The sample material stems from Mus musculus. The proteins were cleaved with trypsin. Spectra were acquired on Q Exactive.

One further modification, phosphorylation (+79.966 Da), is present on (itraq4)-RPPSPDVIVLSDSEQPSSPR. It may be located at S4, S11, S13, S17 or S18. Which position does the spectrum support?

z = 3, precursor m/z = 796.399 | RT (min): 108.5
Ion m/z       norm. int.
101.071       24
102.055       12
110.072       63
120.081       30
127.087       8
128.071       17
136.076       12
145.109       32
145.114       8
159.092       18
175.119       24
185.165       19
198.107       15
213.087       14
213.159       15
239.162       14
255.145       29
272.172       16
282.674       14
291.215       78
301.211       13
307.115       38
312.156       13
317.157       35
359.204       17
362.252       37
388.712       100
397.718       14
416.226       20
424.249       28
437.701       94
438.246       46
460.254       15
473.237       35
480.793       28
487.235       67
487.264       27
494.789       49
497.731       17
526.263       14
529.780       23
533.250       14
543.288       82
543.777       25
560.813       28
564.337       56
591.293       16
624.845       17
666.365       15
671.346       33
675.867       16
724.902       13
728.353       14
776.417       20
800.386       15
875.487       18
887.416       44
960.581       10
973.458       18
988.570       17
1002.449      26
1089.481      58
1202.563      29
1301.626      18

b6(2+) at 437.701, b7(2+) at 487.235 and y10 at 1089.481 will fit S4 but will not fit S11. There is a fit between b6(2+) at 437.701, b7(2+) at 487.235 and y10 at 1089.481 and S4, and none between b6(2+) at 437.701, b7(2+) at 487.235 and y10 at 1089.481 and S13. It is S4, and not S17, that fits b6(2+) at 437.701, b7(2+) at 487.235 and y5 at 543.288. The modification is assigned to S4: (itraq4)-RPPS(ph)PDVIVLSDSEQPSSPR.

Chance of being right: 99%
Annotated peaks: immonium Q = 101.071 | immonium E = 102.055 | whole tag = 145.109 | y1 = 175.119 | internal VI-28 = 185.165 | internal PD = 213.087 | internal VI = 213.159 | y2-17 = 255.145 | y2 = 272.172 | b4-98(2+) = 282.674 | b1 = 301.211 | internal PDV = 312.156 | y3 = 359.204 | b6-98(2+) = 388.712 | b6(2+) = 437.701 | b7-98(2+) = 438.246 | b7(2+) = 487.235 | b8-98(2+) = 494.789 | y5-17 = 526.263 | y5 = 543.288 | b8(2+) = 543.777 | b4-98 = 564.337 | y6 = 671.346 | b6-98 = 776.417 | y7 = 800.386 | b7-98 = 875.487 | y8 = 887.416 | b7 = 973.458 | b8-98 = 988.570 | y9 = 1002.449 | y10 = 1089.481 | y11 = 1202.563 | y12 = 1301.626